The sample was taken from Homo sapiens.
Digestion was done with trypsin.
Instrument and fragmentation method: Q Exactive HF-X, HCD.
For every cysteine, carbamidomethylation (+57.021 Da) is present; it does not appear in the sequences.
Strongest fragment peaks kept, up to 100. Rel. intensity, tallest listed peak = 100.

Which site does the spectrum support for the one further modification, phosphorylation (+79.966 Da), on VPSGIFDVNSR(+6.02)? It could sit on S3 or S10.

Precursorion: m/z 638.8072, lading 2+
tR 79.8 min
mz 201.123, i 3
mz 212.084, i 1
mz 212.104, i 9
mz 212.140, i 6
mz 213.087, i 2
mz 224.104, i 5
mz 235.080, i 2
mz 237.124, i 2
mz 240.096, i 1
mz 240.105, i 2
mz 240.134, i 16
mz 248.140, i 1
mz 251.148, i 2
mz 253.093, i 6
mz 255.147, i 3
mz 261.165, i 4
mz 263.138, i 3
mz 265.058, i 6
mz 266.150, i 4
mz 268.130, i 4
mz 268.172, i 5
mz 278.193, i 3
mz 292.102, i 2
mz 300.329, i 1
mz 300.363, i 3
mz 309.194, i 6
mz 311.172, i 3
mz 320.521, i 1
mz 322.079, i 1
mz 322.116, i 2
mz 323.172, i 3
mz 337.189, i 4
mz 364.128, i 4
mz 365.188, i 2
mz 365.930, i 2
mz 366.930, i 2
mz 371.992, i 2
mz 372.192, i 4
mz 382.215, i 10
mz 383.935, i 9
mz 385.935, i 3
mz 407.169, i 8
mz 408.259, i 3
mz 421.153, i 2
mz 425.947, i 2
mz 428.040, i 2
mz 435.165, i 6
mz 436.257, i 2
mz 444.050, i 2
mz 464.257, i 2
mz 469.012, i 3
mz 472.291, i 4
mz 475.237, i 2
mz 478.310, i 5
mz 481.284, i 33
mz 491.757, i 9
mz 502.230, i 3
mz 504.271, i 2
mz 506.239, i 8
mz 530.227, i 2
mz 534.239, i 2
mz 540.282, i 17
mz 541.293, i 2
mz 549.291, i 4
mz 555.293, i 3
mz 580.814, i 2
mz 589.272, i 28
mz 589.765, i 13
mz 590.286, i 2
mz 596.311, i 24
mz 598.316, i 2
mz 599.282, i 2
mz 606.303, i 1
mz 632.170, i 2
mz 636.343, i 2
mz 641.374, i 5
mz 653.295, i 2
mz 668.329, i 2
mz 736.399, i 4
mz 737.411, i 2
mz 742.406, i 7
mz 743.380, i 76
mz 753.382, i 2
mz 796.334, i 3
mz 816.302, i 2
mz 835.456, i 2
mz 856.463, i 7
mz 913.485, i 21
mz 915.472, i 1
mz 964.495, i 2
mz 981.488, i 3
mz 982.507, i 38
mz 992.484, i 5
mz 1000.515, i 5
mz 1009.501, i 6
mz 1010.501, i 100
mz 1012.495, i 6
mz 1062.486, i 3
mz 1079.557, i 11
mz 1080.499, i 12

It is S3, and not S10, that fits y4 at 481.284, y5 at 596.311 and y6 at 743.380. Site = S3; peptide = VPS(+79.97)GIFDVNSR(+6.02).

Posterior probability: 99%
Ion assignments: 251.148 [y2-NH3] | 265.058 [int. PS(+79.97)] | 266.150 [b3-H3PO4] | 268.172 [y2] | 322.079 [int. PS(+79.97)G] | 323.172 [b4-H3PO4] | 364.128 [b3] | 365.188 [y3-NH3] | 372.192 [y6++] | 382.215 [y3] | 421.153 [b4] | 435.165 [int. PS(+79.97)GI] | 436.257 [b5-H3PO4] | 464.257 [y4-NH3] | 481.284 [y4] | 491.757 [y9-H3PO4++] | 506.239 [a5] | 534.239 [b5] | 540.282 [y10-H3PO4++] | 589.272 [y10++] | 596.311 [y5] | 743.380 [y6] | 796.334 [b7] | 856.463 [y7] | 913.485 [y8] | 982.507 [y9-H3PO4] | 1079.557 [y10-H3PO4]